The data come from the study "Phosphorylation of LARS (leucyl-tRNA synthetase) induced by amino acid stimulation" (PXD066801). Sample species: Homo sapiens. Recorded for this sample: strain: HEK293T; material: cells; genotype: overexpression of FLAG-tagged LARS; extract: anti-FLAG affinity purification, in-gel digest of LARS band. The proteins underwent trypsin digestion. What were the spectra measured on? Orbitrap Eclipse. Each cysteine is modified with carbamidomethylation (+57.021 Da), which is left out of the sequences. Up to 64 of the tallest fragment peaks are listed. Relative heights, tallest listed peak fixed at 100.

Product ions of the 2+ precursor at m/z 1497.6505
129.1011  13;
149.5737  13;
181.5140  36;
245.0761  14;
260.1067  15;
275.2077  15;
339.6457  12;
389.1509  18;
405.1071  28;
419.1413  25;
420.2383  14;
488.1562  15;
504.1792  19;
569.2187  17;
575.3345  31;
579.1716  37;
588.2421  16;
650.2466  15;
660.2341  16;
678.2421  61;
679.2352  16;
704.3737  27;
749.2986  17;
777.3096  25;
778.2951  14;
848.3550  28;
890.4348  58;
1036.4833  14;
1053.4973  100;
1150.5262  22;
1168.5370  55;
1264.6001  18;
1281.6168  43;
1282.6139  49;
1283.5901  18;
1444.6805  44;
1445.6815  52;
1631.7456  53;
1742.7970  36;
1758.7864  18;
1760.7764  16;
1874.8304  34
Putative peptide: SSDECVVALCDQWYLDYGEENWKK, 99%
Modifications: only the fixed ones
Share of listed intensity explained: 72%
Backbone bonds with an ion: 14 of 23
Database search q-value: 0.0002
Protein: Leucine--tRNA ligase, cytoplasmic (LARS1, Q9P2J5)
Organism: Homo sapiens
Fragment assignments: 275.21 y2, 575.33 y4, 704.37 y5, 890.43 y7, 1053.50 y8, 1168.54 y9, 1281.62 y10, 1444.68 y11, 1758.79 y13, 419.14 b4, 579.17 b5, 678.24 b6, 777.31 b7, 848.36 b8, 129.10 y1-H2O, 1036.48 y8-NH3, 1150.53 y9-H2O, 1264.60 y10-NH3, 660.23 b6-H2O, 650.25 a6, 245.08 internal DE, 260.11 internal CV, 389.15 internal ECV, 405.11 internal DEC, 504.18 internal DECV, 1282.61 y10 M+1, 1445.68 y11 M+1